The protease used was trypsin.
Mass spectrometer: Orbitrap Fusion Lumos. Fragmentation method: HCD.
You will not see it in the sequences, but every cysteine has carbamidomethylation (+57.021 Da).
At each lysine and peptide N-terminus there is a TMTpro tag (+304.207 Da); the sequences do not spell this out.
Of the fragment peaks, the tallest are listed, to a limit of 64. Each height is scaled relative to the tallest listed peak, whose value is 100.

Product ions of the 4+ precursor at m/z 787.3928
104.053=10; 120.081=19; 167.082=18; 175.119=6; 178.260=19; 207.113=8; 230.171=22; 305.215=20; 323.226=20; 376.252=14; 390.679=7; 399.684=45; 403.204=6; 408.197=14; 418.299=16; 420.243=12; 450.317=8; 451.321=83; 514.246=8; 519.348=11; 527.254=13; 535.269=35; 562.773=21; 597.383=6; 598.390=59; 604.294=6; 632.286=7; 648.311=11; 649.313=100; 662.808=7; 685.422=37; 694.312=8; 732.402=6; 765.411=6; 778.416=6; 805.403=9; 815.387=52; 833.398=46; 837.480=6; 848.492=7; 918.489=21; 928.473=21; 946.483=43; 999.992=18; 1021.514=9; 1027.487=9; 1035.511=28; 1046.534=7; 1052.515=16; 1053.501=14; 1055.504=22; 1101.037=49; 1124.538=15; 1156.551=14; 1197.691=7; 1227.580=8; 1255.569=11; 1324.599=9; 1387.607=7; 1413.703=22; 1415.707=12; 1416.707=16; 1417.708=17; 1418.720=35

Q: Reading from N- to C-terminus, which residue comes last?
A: That is lysine (K).

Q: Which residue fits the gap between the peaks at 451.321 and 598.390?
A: The match is phenylalanine (F): gap 147.069, residue mass 147.068.

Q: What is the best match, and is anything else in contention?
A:
1) DDNPSLPPFERPEAEAMCTSFK, firm

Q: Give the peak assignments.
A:
451.32 y1 +K
598.39 y2 +F
685.42 y3 +S
1052.52 y15(2+)
420.24 b1 +D
535.27 b2 +D
649.31 b3 +N
833.40 b5 +PS
946.48 b6 +L
1416.71 b10
999.99 b15(2+)
1035.51 b16(2+) +A
1101.04 b17(2+) +M
632.29 b3-NH3
815.39 b5-H2O
928.47 b6-H2O
805.40 a5
918.49 a6
104.05 M immonium
120.08 F immonium
305.22 tag ion
1417.71 b10 isotope

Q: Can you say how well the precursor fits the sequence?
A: Calculated m/z: 787.3909; error: +2.4 ppm.